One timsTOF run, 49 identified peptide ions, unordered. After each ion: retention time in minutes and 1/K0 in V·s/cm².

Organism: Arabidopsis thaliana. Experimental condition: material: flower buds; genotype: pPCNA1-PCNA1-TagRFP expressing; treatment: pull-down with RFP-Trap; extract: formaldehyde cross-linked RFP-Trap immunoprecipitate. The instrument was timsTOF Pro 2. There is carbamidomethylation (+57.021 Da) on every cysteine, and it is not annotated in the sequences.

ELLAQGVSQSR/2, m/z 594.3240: 21.3 min, 1/K0 0.903
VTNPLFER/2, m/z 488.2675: 34.1 min, 1/K0 0.840
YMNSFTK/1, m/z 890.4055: 17.5 min, 1/K0 1.230
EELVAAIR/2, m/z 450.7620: 30.9 min, 1/K0 0.821
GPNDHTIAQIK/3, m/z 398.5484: 15.5 min, 1/K0 0.773
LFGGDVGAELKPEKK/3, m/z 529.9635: 31.0 min, 1/K0 0.830
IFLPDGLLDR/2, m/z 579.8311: 66.9 min, 1/K0 0.910
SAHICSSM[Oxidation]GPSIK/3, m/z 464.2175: 13.7 min, 1/K0 0.766
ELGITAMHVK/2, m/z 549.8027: 30.9 min, 1/K0 0.917
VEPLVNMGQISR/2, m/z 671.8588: 44.8 min, 1/K0 0.954
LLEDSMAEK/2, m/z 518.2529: 19.9 min, 1/K0 0.840
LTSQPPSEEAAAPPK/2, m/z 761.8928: 15.4 min, 1/K0 1.006
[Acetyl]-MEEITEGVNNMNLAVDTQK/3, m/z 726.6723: 70.2 min, 1/K0 0.967
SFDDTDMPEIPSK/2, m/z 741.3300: 39.7 min, 1/K0 1.003
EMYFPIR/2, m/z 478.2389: 47.7 min, 1/K0 0.830
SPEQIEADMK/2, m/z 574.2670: 20.0 min, 1/K0 0.887
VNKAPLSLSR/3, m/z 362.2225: 18.8 min, 1/K0 0.761
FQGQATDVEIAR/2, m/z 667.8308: 24.0 min, 1/K0 0.982
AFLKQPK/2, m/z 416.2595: 14.9 min, 1/K0 0.836
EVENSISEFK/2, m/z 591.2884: 25.5 min, 1/K0 0.911
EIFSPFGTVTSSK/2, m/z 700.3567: 55.3 min, 1/K0 0.974
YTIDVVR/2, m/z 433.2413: 28.9 min, 1/K0 0.797
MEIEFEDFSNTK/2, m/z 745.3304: 52.1 min, 1/K0 0.991
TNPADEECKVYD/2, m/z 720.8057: 15.3 min, 1/K0 0.947
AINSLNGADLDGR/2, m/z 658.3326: 26.7 min, 1/K0 0.944
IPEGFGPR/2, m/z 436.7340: 23.8 min, 1/K0 0.781
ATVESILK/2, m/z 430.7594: 31.6 min, 1/K0 0.781
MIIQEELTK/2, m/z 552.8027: 35.6 min, 1/K0 0.864
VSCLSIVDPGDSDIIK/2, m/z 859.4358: 57.1 min, 1/K0 1.060
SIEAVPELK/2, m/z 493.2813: 33.4 min, 1/K0 0.827
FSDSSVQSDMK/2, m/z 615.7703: 17.1 min, 1/K0 0.916
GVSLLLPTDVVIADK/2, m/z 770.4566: 72.0 min, 1/K0 1.062
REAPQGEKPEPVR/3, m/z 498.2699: 11.4 min, 1/K0 0.818
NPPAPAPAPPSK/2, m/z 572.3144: 14.0 min, 1/K0 0.903
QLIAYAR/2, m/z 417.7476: 22.9 min, 1/K0 0.803
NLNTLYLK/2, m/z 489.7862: 35.9 min, 1/K0 0.841
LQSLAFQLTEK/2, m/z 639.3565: 50.3 min, 1/K0 0.952
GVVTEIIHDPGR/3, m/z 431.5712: 32.6 min, 1/K0 0.801
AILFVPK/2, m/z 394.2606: 44.9 min, 1/K0 0.772
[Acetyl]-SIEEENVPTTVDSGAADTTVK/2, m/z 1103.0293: 40.2 min, 1/K0 1.222
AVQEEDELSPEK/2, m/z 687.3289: 16.3 min, 1/K0 0.958
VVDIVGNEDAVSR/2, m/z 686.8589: 29.1 min, 1/K0 0.983
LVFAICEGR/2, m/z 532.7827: 45.5 min, 1/K0 0.857
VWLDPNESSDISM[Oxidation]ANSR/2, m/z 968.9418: 38.6 min, 1/K0 1.120
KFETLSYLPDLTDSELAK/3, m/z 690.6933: 65.9 min, 1/K0 0.888
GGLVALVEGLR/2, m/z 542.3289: 68.2 min, 1/K0 0.912
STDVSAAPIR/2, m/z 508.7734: 16.9 min, 1/K0 0.816
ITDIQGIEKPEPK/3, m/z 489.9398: 22.5 min, 1/K0 0.859
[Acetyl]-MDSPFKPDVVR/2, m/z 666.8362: 46.8 min, 1/K0 0.965